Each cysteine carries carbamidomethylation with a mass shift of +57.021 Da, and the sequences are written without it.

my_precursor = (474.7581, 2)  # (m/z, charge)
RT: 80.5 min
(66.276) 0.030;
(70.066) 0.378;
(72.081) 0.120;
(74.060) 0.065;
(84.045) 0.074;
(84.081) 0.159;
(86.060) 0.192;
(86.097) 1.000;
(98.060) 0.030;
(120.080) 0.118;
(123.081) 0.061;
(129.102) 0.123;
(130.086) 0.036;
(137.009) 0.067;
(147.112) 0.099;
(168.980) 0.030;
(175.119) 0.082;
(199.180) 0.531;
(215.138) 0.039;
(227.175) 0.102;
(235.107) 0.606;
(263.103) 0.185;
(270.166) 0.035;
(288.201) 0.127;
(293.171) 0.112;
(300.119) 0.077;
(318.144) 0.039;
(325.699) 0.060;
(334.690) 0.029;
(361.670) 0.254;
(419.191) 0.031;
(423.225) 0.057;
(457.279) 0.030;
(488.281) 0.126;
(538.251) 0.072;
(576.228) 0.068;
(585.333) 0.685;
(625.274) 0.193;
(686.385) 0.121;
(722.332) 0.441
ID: LLPSDFEK [0.90]
Modified residues: none
Elemental formula: C44H69N9O14
Theoretical neutral mass: 947.4964 Da
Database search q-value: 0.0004
Order not shown by the fragments: F6-E7
Marked peaks: immonium P = 70.066 | immonium E-H2O = 84.045 | immonium K-NH3 = 84.081 | immonium L/I = 86.097 | immonium F = 120.080 | y1-H2O = 129.102 | y1-NH3 = 130.086 | y1 = 147.112 | a2 = 199.180 | b2 = 227.175 | int(DF-CO) = 235.107 | int(DF) = 263.103 | int(PSD) = 300.119 | y6++ = 361.670 | y3 = 423.225 | y4 = 538.251 | int(PSDFE) = 576.228 | y5 = 625.274 | y6 = 722.332

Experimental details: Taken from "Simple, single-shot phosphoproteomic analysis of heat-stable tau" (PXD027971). Organisms in this study: Macaca mulatta and Rattus norvegicus. Experimental condition: material: dorsolateral prefrontal cortex; time: 7 years of age; age group: young; extract: heat-stable fraction, total lysate (unenriched). The digesting enzyme was trypsin. Analysis was carried out on Q Exactive.